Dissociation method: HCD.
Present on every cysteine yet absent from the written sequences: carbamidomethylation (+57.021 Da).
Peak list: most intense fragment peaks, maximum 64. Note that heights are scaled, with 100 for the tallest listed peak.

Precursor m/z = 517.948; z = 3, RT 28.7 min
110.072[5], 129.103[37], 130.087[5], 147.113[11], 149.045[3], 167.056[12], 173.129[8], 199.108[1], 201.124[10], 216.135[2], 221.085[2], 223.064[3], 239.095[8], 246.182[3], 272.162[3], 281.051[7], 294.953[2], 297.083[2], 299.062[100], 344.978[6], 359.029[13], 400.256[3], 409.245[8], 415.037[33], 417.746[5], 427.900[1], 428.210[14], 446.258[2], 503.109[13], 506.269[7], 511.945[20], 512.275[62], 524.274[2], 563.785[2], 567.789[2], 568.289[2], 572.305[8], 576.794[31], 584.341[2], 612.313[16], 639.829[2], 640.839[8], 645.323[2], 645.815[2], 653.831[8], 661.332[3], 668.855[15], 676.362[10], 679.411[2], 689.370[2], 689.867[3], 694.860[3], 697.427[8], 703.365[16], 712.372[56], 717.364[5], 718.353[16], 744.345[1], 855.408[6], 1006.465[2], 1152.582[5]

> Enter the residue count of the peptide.
It has 14 residues.

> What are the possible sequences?
KSLAPSIHGHDYVK
Est. probability: 99%

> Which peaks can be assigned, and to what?
110.072 -> Imm-H | 129.103 -> y1-H2O | 130.087 -> y1-NH3 | 147.113 -> y1 | 173.129 -> internal SL-CO | 199.108 -> b2-NH3 | 201.124 -> internal SL | 216.135 -> b2 | 246.182 -> y2 | 272.162 -> internal SLA | 400.256 -> b4 | 409.245 -> y3 | 417.746 -> b8 2+ | 428.210 -> y7 2+ | 446.258 -> b9 2+ | 511.945 -> parent-H2O 3+ | 512.275 -> parent-NH3 3+ | 524.274 -> y4 | 563.785 -> b11-NH3 2+ | 567.789 -> y10-H2O 2+ | 568.289 -> y10-H2O 2+ 13C | 572.305 -> b11 2+ | 576.794 -> y10 2+ | 584.341 -> b6 | 612.313 -> y11 2+ | 645.323 -> b12-NH3 2+ | 653.831 -> b12 2+ | 661.332 -> y5 | 668.855 -> y12 2+ | 679.411 -> b7-H2O | 697.427 -> b7 | 703.365 -> b13 2+ | 712.372 -> y13 2+ | 718.353 -> y6 | 855.408 -> y7 | 1152.582 -> y10

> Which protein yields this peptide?
DNA replication licensing factor MCM3 (MCM3, P25205), residues 301 to 314.

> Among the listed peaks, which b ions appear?
b2, b4, b6, b7, b8, b9, b11, b12 and b13.

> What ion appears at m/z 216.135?
That peak, m/z 216.135, is b2: the first 2 residues (KS), charge 1+.